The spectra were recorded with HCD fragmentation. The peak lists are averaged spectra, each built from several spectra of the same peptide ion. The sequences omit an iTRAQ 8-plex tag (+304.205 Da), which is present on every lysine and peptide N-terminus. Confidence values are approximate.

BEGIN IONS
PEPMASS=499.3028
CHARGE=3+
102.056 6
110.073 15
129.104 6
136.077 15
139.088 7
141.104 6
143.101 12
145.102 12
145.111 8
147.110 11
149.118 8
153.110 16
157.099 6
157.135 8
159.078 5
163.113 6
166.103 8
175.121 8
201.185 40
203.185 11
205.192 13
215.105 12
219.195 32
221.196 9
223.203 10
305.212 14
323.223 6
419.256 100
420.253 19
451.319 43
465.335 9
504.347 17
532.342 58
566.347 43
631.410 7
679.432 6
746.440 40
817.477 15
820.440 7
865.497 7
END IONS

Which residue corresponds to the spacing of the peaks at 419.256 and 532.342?
Subtraction gives 113.086, which matches the residue mass of leucine or isoleucine (L/I) (113.084).

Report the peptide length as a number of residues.
Residues: 8.

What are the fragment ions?
- y1, 451.319
- y2, 566.347
- y3, 679.432
- y5, 865.497
- b1, 419.256
- b2, 532.342
- b3, 631.410
- b4, 746.440
- b5, 817.477
- a2, 504.347
- int VD, 215.105
- whole tag, 305.212
- b1 iso1, 420.253

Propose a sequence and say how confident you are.
1. NIVDAIDK: near certain, 99%

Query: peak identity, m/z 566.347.
The peak at m/z 566.347 belongs to y2, i.e. the last 2 residues (DK), charge 1+.